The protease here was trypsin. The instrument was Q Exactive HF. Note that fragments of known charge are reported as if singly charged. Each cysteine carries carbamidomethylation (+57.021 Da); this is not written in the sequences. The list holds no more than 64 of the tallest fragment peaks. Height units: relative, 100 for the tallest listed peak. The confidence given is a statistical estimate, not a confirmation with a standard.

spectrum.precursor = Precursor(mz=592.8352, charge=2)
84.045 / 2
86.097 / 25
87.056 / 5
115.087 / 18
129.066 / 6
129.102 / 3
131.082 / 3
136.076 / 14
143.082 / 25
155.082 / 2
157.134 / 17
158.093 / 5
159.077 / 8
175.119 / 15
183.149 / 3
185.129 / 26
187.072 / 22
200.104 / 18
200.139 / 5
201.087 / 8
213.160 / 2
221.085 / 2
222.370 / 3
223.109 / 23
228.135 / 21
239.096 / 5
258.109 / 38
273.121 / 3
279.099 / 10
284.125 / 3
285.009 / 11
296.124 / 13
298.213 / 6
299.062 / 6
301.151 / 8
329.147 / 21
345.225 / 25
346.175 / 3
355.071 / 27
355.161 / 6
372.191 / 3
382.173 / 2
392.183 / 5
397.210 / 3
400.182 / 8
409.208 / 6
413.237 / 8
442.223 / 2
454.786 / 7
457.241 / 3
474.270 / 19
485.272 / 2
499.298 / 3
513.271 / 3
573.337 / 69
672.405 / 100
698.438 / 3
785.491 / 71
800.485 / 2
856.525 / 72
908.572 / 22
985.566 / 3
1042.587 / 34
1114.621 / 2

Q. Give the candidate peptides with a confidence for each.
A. AAGEALVVEGLR (0.99)

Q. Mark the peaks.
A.
imm(E-H2O): 84.045
imm(L/I): 86.097
a2: 115.087
internal AG: 129.066
b2: 143.082
internal AL-CO: 157.134
y1-NH3: 158.093
internal GE-CO: 159.077
y1: 175.119
internal AL: 185.129
internal GE: 187.072
b3: 200.104
internal EA: 201.087
internal LV: 213.160
internal AGE: 258.109
a4: 301.151
b4: 329.147
y3: 345.225
a5: 372.191
b5-H2O: 382.173
b5: 400.182
internal EALV: 413.237
y4-NH3: 457.241
y4: 474.270
a6: 485.272
b6: 513.271
y5: 573.337
y6: 672.405
y7: 785.491
y8: 856.525
y9: 985.566
y10: 1042.587

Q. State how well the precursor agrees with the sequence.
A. A theoretical m/z of 592.8353 puts the error at -0.2 ppm.